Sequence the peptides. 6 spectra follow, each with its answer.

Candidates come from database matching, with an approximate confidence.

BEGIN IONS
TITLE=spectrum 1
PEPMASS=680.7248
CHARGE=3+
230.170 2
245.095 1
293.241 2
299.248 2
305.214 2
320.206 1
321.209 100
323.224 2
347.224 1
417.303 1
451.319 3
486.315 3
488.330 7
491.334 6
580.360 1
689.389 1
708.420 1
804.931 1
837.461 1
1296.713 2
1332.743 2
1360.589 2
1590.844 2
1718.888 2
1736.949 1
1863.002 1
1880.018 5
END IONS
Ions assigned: [(451.319, "y_1 +K[TMTpro]"), (580.360, "y_2 +E"), (708.420, "y_3 +Q"), (837.461, "y_4 +E"), (1332.743, "b_10"), (689.389, "b_4-NH3"), (305.214, "intact tag")]
Top candidate: [TMTpro]-SASRPSSLIEQEK[TMTpro]
Assignment confidence: 0.90
PTMs: a TMTpro tag on the N-terminus and a TMTpro tag on K13
Backbone bonds with an ion: 4 of 12
Protein: A-kinase anchor protein 13 (Akap13, E9Q394)
Position in protein: 2525-2537
Taxon: Mus musculus
Measured neutral mass: 2039.153 Da
Order not fixed by the main ion series: S1-I9

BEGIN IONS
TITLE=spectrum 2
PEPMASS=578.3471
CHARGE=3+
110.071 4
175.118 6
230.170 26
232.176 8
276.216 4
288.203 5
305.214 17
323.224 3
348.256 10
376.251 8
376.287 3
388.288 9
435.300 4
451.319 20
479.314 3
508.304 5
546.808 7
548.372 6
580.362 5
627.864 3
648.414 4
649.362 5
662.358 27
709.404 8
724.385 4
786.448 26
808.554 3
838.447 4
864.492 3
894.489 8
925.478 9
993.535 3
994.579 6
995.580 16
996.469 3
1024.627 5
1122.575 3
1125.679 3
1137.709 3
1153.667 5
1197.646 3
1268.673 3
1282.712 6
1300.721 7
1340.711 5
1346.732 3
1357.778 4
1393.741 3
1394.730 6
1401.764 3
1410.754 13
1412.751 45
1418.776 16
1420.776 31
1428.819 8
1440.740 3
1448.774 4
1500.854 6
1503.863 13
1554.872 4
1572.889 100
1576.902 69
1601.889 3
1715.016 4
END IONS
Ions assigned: [(451.319, "y_1 +K[TMTpro]"), (580.362, "y_2 +E"), (709.404, "y_3 +E"), (838.447, "y_4 +E"), (925.478, "y_5 +S"), (1357.778, "y_6 +K[TMTpro]"), (376.251, "b_1 +[TMTpro]-A"), (808.554, "b_2 +K[TMTpro]"), (1024.627, "b_4 +SE"), (1153.667, "b_5 +E"), (1282.712, "b_6 +E"), (348.256, "a_1"), (1125.679, "a_5"), (305.214, "intact tag")]
Top candidate: [TMTpro]-AK[TMTpro]SEEEK[TMTpro]
Assignment confidence: 0.90
PTMs: a TMTpro tag on the N-terminus, a TMTpro tag on K2 and a TMTpro tag on K7
Backbone bonds with an ion: 6 of 6
Protein: Bromodomain-containing protein 3 (Brd3, Q8K2F0)
Position in protein: 514-520
Taxon: Mus musculus
Measured neutral mass: 1732.019 Da
Order not fixed by the main ion series: none

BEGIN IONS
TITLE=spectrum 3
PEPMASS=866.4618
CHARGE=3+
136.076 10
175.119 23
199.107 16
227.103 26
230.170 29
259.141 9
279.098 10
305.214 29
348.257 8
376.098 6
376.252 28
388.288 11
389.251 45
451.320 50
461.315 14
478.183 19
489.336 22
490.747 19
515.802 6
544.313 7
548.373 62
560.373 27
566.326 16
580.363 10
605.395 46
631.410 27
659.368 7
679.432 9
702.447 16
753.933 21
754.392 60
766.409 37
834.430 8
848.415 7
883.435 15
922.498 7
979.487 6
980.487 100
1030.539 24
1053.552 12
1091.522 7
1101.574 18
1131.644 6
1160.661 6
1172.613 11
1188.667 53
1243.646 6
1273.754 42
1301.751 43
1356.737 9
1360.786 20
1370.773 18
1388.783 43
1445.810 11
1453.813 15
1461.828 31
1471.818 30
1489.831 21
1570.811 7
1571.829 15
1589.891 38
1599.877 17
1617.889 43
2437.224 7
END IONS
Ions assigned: [(451.320, "y_1 +K[+304.2071]"), (548.373, "y_2 +P"), (605.395, "y_3 +G"), (754.392, "y_4 +C[+45.9877]"), (883.435, "y_5 +E"), (980.487, "y_6 +P"), (490.747, "y_6++"), (461.315, "b_1 +[+304.2071]-R"), (515.802, "b_7++"), (1131.644, "b_8 +T"), (566.326, "b_8++"), (1188.667, "b_9 +G"), (1301.751, "b_10 +L"), (1388.783, "b_11 +S"), (1489.831, "b_12 +T"), (1617.889, "b_13 +Q"), (922.498, "b_15++ +PE"), (1091.522, "y_7-NH3"), (1370.773, "b_11-H2O"), (1471.818, "b_12-H2O"), (1599.877, "b_13-H2O"), (1273.754, "a_10"), (1360.786, "a_11"), (1461.828, "a_12"), (1589.891, "a_13"), (199.107, "int. PE-CO"), (227.103, "int. PE"), (376.098, "int. PEC[+45.9877]"), (305.214, "intact tag")]
Top candidate: [+304.2071]-RPSVTQGTGLSTQPEC[+45.9877]GPK[+304.2071]
Assignment confidence: 0.90
Protein: Non-lysosomal glucosylceramidase (Gba2, Q69ZF3)
Position in protein: 891-909
Taxon: Mus musculus
Measured neutral mass: 2596.364 Da

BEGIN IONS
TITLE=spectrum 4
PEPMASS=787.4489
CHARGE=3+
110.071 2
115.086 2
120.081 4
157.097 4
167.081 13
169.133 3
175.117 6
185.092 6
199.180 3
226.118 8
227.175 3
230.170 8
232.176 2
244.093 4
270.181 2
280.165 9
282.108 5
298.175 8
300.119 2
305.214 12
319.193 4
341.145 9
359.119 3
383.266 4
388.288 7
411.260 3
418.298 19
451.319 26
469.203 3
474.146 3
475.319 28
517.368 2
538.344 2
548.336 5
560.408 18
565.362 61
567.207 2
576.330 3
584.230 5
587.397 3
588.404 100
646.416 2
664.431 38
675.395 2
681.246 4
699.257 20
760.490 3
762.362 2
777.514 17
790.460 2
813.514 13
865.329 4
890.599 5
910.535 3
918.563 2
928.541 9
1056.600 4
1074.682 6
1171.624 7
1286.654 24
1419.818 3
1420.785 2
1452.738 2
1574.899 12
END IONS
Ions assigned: [(451.319, "y_1 +K[TMTpro]"), (565.362, "y_2 +N"), (664.431, "y_3 +V"), (777.514, "y_4 +L"), (890.599, "y_5 +L"), (1074.682, "y_7 +PS"), (418.298, "b_1 +[TMTpro]-L"), (475.319, "b_2 +G"), (588.404, "b_3 +L"), (813.514, "b_5 +PQ"), (928.541, "b_6 +D"), (1056.600, "b_7 +Q"), (1171.624, "b_8 +D"), (1286.654, "b_9 +D"), (548.336, "y_2-NH3"), (646.416, "y_3-H2O"), (760.490, "y_4-NH3"), (910.535, "b_6-H2O"), (1452.738, "b_11-H2O"), (560.408, "a_3"), (157.097, "int. PS-CO"), (167.081, "int. PS-H2O"), (185.092, "int. PS"), (199.180, "int. LL-CO"), (226.118, "int. PQ"), (227.175, "int. LL"), (244.093, "int. QD"), (280.165, "int. PSL-H2O"), (282.108, "int. DPS-H2O"), (298.175, "int. PSL"), (300.119, "int. DPS"), (341.145, "int. PQD"), (359.119, "int. DQD"), (411.260, "int. PSLL"), (469.203, "int. PQDQ"), (474.146, "int. DQDD"), (584.230, "int. PQDQD"), (699.257, "int. PQDQDD"), (305.214, "intact tag")]
Top candidate: [TMTpro]-LGLPQDQDDPSLLVNK[TMTpro]
Assignment confidence: 0.99
PTMs: a TMTpro tag on the N-terminus and a TMTpro tag on K16
Backbone bonds with an ion: 13 of 15
Protein: Specifically androgen-regulated gene protein (Sarg, Q8BI29)
Position in protein: 356-371
Taxon: Mus musculus
Measured neutral mass: 2359.325 Da
Order not fixed by the main ion series: P4-Q5, P10-S11

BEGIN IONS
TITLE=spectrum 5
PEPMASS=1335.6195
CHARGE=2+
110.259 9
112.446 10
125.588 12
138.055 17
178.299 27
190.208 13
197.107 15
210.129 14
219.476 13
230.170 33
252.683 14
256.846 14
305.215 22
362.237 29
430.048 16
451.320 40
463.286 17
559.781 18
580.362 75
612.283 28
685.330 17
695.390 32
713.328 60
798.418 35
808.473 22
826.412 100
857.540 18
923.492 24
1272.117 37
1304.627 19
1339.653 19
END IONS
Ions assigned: [(451.320, "y_1 +K[+304.2071]"), (580.362, "y_2 +E"), (695.390, "y_3 +D"), (808.473, "y_4 +I"), (923.492, "y_5 +D"), (362.237, "b_1 +[+304.2071]-G"), (463.286, "b_2 +T"), (612.283, "b_3 +C[+45.9877]"), (713.328, "b_4 +T"), (826.412, "b_5 +L"), (685.330, "a_4"), (798.418, "a_5"), (305.215, "intact tag")]
Top candidate: [+304.2071]-GTC[+45.9877]TLPSVNDM[+15.9949]M[+15.9949]DDIDEK[+304.2071]
Assignment confidence: 0.90
Protein: Flavin-containing monooxygenase 3 (Fmo3, P97501)
Position in protein: 395-412
Taxon: Mus musculus
Measured neutral mass: 2669.224 Da

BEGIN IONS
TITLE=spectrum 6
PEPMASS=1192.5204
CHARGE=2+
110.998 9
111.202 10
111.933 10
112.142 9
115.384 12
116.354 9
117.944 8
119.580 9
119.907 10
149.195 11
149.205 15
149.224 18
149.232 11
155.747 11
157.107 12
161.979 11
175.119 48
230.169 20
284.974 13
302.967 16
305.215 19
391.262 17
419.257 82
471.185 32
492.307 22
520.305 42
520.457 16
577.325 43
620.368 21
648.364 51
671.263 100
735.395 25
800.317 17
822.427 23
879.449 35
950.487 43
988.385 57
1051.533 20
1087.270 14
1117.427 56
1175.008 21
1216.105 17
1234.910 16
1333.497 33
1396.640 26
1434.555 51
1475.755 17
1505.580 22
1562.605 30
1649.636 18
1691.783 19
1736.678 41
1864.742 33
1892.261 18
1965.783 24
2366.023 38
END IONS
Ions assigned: [(175.119, "y_1 +R"), (471.185, "y_3 +FC[+45.9877]"), (671.263, "y_5 +AE"), (988.385, "y_8 +STE"), (1117.427, "y_9 +E"), (1333.497, "y_11 +SE"), (1434.555, "y_12 +T"), (1505.580, "y_13 +A"), (1562.605, "y_14 +G"), (1649.636, "y_15 +S"), (1736.678, "y_16 +S"), (1864.742, "y_18 +GA"), (1965.783, "y_19 +T"), (419.257, "b_1 +[+304.2071]-N"), (520.305, "b_2 +T"), (577.325, "b_3 +G"), (648.364, "b_4 +A"), (735.395, "b_5 +S"), (822.427, "b_6 +S"), (879.449, "b_7 +G"), (950.487, "b_8 +A"), (1051.533, "b_9 +T"), (1396.640, "b_12 +SEE"), (157.107, "y_1-H2O"), (391.262, "a_1"), (492.307, "a_2"), (620.368, "a_4"), (305.215, "intact tag")]
Top candidate: [+304.2071]-NTGASSGATSEESTEAEFC[+45.9877]R
Assignment confidence: 0.90
Protein: Stromal interaction molecule 1 (Stim1, P70302)
Position in protein: 31-50
Taxon: Mus musculus
Measured neutral mass: 2383.026 Da

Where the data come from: The sample was taken from Mus musculus. Proteins were subjected to digestion with trypsin. The spectra were recorded on Orbitrap Fusion Lumos.